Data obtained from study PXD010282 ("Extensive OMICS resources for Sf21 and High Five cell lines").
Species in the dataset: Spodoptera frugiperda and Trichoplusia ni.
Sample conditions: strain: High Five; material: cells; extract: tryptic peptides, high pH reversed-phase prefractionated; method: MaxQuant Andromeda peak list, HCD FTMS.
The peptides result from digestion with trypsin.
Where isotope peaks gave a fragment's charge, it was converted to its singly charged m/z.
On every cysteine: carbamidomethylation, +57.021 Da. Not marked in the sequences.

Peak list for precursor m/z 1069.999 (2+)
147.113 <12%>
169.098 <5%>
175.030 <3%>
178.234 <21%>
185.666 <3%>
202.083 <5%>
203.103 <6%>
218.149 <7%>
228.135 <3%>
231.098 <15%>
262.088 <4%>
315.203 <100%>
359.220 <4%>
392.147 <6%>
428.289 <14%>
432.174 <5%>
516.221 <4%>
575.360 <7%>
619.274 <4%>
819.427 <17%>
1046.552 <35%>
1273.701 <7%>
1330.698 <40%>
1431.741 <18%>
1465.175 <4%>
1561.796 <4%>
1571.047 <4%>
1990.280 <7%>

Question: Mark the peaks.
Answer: 147.11 y1; 169.10 int PA; 202.08 int SN; 203.10 a2; 218.15 y2; 228.14 int NI; 231.10 b2; 262.09 int NM(ox); 315.20 y3; 392.15 int DEF; 428.29 y4; 432.17 b4; 575.36 y5; 819.43 y7; 1046.55 y9; 1273.70 y11; 1330.70 y12; 1431.74 y13

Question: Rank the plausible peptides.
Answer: {"TESNM(ox)ETGNINIDEFLPAK": "near certain"}